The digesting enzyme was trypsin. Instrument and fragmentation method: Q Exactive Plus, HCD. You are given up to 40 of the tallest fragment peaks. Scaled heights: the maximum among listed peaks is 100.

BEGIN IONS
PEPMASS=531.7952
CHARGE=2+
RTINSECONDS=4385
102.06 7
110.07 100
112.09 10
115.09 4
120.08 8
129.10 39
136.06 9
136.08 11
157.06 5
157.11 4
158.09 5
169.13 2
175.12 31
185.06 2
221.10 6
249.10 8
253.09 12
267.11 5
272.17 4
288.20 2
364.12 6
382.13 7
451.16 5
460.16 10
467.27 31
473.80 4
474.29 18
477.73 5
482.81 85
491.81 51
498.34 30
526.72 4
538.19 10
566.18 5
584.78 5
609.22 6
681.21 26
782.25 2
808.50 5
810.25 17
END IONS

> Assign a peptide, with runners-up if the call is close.
RVQT(ph)PLLR
Match confidence: 99%

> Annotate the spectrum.
112.09 [imm R-NH3], 157.11 [y_1-H2O], 158.09 [y_1-NH3], 175.12 [y_1], 288.20 [y_2], 467.27 [b_4-H3PO4], 482.81 [precursor-H3PO4(2+)], 498.34 [y_4], 808.50 [y_7-H3PO4]

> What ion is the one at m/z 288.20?
m/z 288.20 = y_2; the last 2 residues (LR), charge 1+.

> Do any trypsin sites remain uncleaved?
1 missed: after R1.

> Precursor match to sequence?
The calculated m/z equals 531.7946; accordingly, the error equals +1.1 ppm.

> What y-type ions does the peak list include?
y1, y2 and y4.